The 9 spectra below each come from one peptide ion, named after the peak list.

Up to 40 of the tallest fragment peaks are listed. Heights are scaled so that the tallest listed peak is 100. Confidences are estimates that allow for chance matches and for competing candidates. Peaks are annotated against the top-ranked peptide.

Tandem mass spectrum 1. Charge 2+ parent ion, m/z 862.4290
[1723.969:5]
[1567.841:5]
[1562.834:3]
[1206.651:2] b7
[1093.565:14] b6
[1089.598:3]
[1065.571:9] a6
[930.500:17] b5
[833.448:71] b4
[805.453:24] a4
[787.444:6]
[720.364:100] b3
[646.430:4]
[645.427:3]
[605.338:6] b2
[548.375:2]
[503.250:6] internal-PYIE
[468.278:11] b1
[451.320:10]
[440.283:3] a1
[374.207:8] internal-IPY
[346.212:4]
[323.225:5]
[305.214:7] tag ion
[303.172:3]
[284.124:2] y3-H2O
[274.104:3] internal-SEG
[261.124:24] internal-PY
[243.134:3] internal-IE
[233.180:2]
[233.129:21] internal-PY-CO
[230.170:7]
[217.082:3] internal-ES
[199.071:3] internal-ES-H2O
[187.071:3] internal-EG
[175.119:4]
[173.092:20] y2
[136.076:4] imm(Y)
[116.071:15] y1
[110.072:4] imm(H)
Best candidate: (+304.21)-YHDIPYIESEGP
Conf.: very strong
Mass error: +0.5 ppm | Share of listed intensity explained: 86% | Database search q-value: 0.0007 | Neutral mass: 1722.843 Da

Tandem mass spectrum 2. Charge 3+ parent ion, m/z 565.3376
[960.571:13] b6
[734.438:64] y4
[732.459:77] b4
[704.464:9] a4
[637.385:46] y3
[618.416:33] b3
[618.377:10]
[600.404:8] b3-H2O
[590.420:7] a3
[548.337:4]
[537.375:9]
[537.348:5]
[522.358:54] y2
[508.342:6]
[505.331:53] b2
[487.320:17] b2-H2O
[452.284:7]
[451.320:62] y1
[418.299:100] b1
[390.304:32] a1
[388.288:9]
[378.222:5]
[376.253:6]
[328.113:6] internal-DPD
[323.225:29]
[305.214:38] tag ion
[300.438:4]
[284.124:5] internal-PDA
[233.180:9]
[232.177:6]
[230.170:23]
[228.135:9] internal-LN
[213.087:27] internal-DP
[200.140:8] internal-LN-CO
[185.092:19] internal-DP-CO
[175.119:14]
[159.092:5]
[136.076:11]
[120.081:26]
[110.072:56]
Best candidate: (+304.21)-LSLNIDPDAK(+304.21)
Conf.: very strong
Mass error: +0.1 ppm | Share of listed intensity explained: 74% | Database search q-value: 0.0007 | Neutral mass: 1692.991 Da

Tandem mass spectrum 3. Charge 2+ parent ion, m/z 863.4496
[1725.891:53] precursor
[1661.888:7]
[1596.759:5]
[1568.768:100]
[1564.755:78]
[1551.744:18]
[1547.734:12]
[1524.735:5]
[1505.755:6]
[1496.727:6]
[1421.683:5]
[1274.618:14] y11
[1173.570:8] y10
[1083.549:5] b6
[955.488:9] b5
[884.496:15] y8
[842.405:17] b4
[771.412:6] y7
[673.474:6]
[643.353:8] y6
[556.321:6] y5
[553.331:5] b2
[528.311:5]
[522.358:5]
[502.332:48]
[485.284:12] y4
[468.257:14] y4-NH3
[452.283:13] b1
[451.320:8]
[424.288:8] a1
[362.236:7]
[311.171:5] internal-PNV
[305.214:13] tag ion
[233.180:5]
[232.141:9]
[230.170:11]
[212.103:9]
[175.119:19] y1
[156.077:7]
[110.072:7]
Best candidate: (+304.21)-FTC(+57.02)EIQSAPNVR
Conf.: very strong
Mass error: +0.3 ppm | Share of listed intensity explained: 38% | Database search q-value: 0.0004 | Neutral mass: 1724.885 Da

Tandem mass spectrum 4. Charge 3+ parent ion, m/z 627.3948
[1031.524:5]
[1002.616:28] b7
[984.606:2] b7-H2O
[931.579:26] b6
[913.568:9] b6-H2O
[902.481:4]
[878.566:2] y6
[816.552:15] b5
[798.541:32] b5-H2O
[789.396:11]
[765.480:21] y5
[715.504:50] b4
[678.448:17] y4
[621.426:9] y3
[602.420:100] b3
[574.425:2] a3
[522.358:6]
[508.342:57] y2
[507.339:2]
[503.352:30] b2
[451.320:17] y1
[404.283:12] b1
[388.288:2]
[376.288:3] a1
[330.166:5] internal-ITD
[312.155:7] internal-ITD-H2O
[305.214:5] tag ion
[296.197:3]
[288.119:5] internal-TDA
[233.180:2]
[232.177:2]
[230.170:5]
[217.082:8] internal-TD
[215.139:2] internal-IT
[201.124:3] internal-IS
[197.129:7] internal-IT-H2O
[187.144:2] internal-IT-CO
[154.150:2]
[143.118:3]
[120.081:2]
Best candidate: (+304.21)-VVVITDAISGLGK(+304.21)
Conf.: very strong
Mass error: -0.7 ppm | Share of listed intensity explained: 91% | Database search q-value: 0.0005 | Neutral mass: 1879.163 Da

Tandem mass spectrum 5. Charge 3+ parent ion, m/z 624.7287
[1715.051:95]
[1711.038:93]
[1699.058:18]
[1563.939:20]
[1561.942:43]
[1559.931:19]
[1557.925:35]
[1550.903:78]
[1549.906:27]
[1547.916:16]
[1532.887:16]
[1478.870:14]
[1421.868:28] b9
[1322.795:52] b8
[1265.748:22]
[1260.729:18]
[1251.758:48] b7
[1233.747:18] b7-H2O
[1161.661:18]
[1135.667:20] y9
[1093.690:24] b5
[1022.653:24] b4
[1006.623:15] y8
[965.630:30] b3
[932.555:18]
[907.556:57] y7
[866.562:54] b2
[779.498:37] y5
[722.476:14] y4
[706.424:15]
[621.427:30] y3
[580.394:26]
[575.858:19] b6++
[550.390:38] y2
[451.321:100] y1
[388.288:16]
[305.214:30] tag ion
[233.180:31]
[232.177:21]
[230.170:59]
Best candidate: (+304.21)-K(+304.21)EVGAGTAVK(+304.21)
Conf.: very strong
Mass error: -1.0 ppm | Share of listed intensity explained: 47% | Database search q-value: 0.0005 | Neutral mass: 1871.164 Da

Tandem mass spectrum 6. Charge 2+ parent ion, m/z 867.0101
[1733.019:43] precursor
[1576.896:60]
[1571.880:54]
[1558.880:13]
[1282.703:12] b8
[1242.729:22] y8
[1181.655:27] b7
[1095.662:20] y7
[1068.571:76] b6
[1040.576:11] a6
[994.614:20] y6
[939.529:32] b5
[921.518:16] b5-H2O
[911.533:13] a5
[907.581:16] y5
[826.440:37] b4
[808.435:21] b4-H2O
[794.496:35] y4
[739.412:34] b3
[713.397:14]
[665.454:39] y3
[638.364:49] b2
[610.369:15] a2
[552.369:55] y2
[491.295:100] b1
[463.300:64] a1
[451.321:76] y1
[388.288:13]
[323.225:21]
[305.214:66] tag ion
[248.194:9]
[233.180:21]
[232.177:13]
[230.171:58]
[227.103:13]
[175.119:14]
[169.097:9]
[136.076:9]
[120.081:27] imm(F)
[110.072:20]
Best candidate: (+304.21)-WFTSLELTK(+304.21)
Conf.: very strong
Mass error: -0.0 ppm | Share of listed intensity explained: 73% | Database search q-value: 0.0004 | Neutral mass: 1732.006 Da

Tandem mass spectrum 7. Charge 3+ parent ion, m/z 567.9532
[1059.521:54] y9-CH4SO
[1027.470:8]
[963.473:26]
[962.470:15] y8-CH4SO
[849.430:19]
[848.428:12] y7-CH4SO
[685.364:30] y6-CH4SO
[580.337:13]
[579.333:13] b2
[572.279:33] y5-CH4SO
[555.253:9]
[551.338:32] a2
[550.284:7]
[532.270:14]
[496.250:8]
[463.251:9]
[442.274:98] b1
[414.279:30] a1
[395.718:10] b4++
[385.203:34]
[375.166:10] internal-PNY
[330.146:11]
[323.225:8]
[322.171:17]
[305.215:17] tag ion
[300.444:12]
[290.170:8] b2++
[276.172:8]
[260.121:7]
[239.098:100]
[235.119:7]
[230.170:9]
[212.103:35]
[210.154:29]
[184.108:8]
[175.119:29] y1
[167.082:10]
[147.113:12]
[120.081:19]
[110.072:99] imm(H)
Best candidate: (+304.21)-HHPNYLM(+15.99)ANER
Conf.: strong
Mass error: +0.0 ppm | Share of listed intensity explained: 53% | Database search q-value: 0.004 | Neutral mass: 1700.838 Da

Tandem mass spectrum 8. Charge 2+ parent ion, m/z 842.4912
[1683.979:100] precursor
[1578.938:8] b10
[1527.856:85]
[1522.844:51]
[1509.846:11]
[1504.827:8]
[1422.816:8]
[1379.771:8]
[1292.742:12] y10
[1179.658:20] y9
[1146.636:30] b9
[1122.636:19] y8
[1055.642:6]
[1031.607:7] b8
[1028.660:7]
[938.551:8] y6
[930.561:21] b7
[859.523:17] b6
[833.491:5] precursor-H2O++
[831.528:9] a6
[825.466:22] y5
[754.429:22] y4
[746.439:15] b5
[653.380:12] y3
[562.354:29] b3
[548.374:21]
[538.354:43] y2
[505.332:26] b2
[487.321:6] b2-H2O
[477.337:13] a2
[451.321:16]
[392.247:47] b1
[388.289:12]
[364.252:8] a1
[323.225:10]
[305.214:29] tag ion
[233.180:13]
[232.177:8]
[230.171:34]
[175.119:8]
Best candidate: (+304.21)-SLGPSLATDK(+304.21)S
Conf.: very strong
Mass error: -1.3 ppm | Share of listed intensity explained: 63% | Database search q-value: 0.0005 | Neutral mass: 1682.968 Da

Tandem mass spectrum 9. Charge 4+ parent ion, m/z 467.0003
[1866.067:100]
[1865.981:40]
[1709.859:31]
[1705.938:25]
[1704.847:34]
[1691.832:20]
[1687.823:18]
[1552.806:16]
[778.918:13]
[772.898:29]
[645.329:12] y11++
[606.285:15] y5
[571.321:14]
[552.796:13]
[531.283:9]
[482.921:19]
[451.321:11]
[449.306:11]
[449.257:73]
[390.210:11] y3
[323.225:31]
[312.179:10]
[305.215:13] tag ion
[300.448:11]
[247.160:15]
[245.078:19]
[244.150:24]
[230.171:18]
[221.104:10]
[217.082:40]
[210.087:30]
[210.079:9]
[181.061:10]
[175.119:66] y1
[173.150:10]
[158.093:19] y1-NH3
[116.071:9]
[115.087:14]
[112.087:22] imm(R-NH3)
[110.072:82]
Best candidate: (+304.21)-DRGEVIRESENTR
Conf.: strong
Mass error: -0.1 ppm | Share of listed intensity explained: 16% | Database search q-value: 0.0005 | Neutral mass: 1863.972 Da

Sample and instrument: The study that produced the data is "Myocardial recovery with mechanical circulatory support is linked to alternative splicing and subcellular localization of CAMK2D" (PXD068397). Sample: Homo sapiens. Enzyme: trypsin. Instrument = Q Exactive HF-X. Processing: isotope clusters collapsed and converted to charge 1; other peaks left as measured.